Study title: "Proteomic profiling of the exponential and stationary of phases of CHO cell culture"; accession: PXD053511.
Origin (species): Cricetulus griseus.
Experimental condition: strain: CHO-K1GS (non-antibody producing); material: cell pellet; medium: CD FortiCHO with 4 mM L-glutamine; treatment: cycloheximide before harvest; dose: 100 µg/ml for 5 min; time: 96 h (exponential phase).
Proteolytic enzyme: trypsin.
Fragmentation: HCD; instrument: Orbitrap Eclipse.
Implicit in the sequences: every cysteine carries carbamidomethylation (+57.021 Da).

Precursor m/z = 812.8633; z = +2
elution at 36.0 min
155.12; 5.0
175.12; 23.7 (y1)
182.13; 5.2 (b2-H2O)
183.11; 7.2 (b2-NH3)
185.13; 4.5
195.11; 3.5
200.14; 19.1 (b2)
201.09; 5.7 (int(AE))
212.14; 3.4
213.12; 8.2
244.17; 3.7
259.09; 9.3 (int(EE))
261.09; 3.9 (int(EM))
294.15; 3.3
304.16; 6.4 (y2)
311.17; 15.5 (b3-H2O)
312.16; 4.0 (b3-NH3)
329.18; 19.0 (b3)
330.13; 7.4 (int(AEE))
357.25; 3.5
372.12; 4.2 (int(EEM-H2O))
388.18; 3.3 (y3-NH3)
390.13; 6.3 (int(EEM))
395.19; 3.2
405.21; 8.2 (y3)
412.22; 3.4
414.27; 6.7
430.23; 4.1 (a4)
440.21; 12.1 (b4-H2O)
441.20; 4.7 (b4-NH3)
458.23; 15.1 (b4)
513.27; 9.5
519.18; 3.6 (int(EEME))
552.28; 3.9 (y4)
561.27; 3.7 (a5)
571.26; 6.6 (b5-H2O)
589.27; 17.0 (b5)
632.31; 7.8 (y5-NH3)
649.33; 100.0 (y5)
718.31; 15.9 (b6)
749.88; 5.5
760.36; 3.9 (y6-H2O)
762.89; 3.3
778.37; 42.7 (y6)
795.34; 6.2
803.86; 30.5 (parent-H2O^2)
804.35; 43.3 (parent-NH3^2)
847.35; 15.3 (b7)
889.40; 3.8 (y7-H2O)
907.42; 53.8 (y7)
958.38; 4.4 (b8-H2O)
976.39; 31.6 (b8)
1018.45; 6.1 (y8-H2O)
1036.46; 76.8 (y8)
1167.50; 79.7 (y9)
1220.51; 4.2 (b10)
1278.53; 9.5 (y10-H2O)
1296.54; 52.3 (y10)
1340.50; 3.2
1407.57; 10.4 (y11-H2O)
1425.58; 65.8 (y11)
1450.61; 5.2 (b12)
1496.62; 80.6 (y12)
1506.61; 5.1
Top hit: KAEEMEEEPFTER (confidence 0.99)
Error: +2.1 ppm
Bond coverage: 12 of 12
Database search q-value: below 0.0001
Protein: Thyroid hormone receptor-associated protein 3 (Thrap3, A0A8C2LF43)
Residues: 482-494
Precursor neutral mass: 1623.712 Da
Residues the ladder does not order: none